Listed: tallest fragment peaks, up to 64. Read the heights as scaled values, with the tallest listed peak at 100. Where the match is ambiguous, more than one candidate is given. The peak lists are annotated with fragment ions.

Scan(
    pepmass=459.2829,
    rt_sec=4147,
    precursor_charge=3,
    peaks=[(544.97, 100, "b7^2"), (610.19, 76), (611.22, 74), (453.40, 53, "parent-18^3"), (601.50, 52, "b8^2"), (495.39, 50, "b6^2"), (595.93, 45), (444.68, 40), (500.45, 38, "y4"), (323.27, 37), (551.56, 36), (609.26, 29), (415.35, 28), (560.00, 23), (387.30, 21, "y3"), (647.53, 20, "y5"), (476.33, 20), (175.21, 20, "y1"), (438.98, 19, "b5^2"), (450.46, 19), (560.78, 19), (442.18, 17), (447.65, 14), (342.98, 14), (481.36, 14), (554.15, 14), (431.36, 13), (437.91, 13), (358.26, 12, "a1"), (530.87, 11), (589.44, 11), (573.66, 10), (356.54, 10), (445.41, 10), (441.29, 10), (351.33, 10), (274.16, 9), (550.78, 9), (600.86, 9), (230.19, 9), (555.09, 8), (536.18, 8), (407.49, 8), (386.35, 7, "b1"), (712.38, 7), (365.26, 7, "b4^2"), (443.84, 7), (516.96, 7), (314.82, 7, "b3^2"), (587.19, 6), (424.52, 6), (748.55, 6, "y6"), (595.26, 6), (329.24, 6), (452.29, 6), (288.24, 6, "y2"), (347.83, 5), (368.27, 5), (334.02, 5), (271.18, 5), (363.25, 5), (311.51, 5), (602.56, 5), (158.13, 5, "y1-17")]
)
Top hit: (tmt)-RQNTFLVLR
Match confidence: 0.99
Competing matches: -
Modifications: a TMT 6/10/11-plex tag on the N-terminus
Chemical formula: C59[13C]4H107N18[15N]O15
Calculated monoisotopic mass: 1374.8299 Da
Mass error: -2.2 ppm
Explained intensity: 36%
Bonds covered: 7 of 8
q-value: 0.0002
Observed mass: 1374.827 Da

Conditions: Organism: Homo sapiens. The proteins had been digested by trypsin. Mass spectrometer: Orbitrap Fusion Lumos. Fragmentation method: CID. The fragment scans are low resolution (about ±0.5 m/z).